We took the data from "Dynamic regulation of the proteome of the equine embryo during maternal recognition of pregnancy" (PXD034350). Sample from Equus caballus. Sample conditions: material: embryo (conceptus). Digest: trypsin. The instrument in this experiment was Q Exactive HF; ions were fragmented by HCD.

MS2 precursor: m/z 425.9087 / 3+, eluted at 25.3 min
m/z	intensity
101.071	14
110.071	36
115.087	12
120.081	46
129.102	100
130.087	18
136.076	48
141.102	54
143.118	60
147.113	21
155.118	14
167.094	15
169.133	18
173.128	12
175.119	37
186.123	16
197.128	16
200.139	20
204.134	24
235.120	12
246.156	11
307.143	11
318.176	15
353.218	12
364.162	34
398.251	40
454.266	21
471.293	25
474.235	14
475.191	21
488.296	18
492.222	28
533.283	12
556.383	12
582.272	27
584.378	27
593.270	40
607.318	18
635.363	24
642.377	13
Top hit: (cam)-KITAIVTQGC(cam)K
Confidence: likely, 70%
Other candidates: K(cam)ITAIVTQGC(cam)K - long shot, 20%
Source protein: Coagulation factor V (F5, F7DZ01)
Protein's organism: Equus caballus
Interpreted peaks, taking the likeliest candidate: 147.113 y1; 307.143 y2; 364.162 y3; 492.222 y4; 593.270 y5; 186.123 b1; 471.293 b4; 584.378 b5; 129.102 y1-H2O; 130.087 y1-NH3; 475.191 y4-NH3; 141.102 b2-H2O²⁺; 454.266 b4-NH3; 556.383 a5; 101.071 immonium Q